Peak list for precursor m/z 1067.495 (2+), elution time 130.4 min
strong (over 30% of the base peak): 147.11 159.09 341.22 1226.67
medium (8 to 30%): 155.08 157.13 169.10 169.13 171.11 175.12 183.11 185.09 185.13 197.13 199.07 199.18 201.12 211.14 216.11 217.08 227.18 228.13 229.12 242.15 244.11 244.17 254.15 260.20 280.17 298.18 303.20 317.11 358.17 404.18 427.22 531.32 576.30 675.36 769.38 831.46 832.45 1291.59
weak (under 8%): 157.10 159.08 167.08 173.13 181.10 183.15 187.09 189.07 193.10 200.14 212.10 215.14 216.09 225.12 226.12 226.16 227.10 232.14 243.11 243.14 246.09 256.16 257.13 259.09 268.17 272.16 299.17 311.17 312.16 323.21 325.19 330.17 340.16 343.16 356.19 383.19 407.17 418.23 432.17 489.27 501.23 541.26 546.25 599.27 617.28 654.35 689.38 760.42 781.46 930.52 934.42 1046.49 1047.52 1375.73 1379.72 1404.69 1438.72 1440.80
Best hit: ALSESELIDELSEDFDPPK (firm, 99%)
Mods: none; Molecular formula: C93H144N20O37; Explained intensity: 25%; Organism: Felis catus; Neutral mass: 2132.975 Da
Labelled peaks:
147.11	y1
244.17	y2
341.22	y3
934.42	y8
1047.52	y9
1291.59	y11
185.13	b2
272.16	b3
617.28	b6
226.16	y2-H2O
323.21	y3-H2O
254.15	b3-H2O
383.19	b4-H2O
599.27	b6-H2O
157.13	a2
312.16	internal-LSE-H2O
330.17	internal-LSE
Likely also present: GMGWIQFSSEEELQNALQQENHIIDGVK (3+, m/z 1067.49): b2 189.07, b3 246.09, y3 303.20, y4 418.23, b4 432.17, y5 531.32, y7 781.46

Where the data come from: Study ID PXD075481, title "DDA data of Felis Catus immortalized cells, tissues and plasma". Origin (species): Felis catus. Tissue homogenized in 8 M urea, reduced (TCEP), alkylated (iodoacetamide), trypsin digested, C18 cleaned; nanoLC DDA on Q Exactive HF, mostly 4 h gradients, three replicate runs per tissue. Sample conditions: material: brain tissue; health: healthy. Proteolytic enzyme: trypsin. Which instrument and fragmentation? Q Exactive HF and HCD.